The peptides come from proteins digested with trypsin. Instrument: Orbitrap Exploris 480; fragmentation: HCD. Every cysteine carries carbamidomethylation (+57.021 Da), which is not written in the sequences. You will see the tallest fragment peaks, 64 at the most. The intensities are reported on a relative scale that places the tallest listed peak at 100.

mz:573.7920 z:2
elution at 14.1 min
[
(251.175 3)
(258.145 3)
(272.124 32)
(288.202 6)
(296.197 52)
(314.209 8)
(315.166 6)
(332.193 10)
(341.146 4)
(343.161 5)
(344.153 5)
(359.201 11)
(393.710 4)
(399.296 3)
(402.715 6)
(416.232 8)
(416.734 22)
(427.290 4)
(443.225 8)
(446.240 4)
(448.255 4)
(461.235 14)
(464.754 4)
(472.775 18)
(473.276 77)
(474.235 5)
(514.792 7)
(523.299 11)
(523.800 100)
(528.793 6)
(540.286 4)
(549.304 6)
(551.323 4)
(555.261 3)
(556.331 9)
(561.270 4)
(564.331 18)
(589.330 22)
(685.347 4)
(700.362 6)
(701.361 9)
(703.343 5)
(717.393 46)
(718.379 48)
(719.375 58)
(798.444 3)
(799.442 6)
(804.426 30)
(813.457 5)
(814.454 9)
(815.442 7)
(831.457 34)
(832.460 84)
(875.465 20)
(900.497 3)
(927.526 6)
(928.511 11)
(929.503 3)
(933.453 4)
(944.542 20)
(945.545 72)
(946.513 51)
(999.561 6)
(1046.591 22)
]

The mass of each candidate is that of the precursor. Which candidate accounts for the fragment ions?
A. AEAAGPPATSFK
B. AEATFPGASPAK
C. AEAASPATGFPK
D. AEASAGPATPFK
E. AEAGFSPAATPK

AEAASPATGFPK, listed as C. Counting the matched b and y ions gives 6 for A, 4 for B, 9 for C, 5 for D and 3 for E.

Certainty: firm
Assignments: b3 at 272.124 | a4 at 315.166 | b4 at 343.161 | y7^2 at 359.201 | y8-18^2 at 393.710 | y8^2 at 402.715 | y4 at 448.255 | y10-18^2 at 464.754 | internal PATGF at 474.235 | y5 at 549.304 | y7-17 at 700.362 | y7 at 717.393 | y8 at 804.426 | y9 at 875.465